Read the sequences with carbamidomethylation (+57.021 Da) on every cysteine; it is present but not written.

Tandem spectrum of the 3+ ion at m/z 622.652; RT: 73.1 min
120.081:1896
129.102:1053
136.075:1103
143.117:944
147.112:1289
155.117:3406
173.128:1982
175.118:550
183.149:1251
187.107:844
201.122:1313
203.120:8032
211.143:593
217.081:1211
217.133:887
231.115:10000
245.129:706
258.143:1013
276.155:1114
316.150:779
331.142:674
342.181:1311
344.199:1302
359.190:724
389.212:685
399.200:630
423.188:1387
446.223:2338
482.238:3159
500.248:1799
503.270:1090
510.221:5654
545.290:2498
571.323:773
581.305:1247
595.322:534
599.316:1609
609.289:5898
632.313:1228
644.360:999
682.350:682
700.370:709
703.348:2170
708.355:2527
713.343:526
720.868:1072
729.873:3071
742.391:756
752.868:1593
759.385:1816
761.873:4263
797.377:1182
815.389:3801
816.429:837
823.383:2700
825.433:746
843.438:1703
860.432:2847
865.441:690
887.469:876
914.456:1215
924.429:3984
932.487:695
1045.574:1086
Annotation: y(1) +K 147.112, y(2) +E 276.155, y(3) +M(+15.99) 423.188, y(4) +S 510.221, y(5) +V 609.289, y(6) +V 708.355, y(7) +D 823.383, y(8) +T 924.429, y(13)++ 713.343, y(14)++ +P 761.873, b(2) +VM 231.115, b(3) +I 344.199, b(7) 742.391, b(8) +T 843.438, y(1)-H2O 129.102, y(2)-H2O 258.143, y(3)-CH4SO 359.190, y(4)-CH4SO 446.223, y(5)-CH4SO 545.290, y(6)-CH4SO 644.360, y(7)-CH4SO 759.385, y(8)-CH4SO 860.432, y(14)-CH4SO++ 729.873, y(14)-H2O++ 752.868, b(8)-H2O 825.433, a(2) 203.120, int TV-CO 173.128, int IP-CO 183.149, int VS 187.107, int TV 201.122, int IP 211.143, int TD 217.081, int MI 245.129, int VTD 316.150, int MIP 342.181, int PPFG 399.200, int PPFGT 500.248, int PPFGTV 599.316, imm F 120.081
ID: VMIPPFGTVTDVVSM(+15.99)EK
ID confidence: 99%
Next best: none in contention
Theoretical neutral mass: 1864.9315 Da; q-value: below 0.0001; Protein match: LOW QUALITY PROTEIN: transforming growth factor-beta-induced protein ig-h3-like (LOC116308386, A0A6P8JA81); Protein positions: 161-177; Observed mass: 1864.934 Da; Order taken from the database: V1-M2, P5-G7

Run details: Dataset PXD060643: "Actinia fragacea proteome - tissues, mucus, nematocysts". Biological source: Actinia fragacea. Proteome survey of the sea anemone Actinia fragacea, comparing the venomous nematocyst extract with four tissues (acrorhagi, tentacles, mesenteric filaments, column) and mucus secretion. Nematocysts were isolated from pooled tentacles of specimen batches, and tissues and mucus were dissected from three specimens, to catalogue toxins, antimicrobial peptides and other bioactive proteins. Recorded for this sample: material: nematocysts; extract: SDT buffer protein extract, trypsin digest. The protease used was trypsin. Instrument | Q Exactive HF.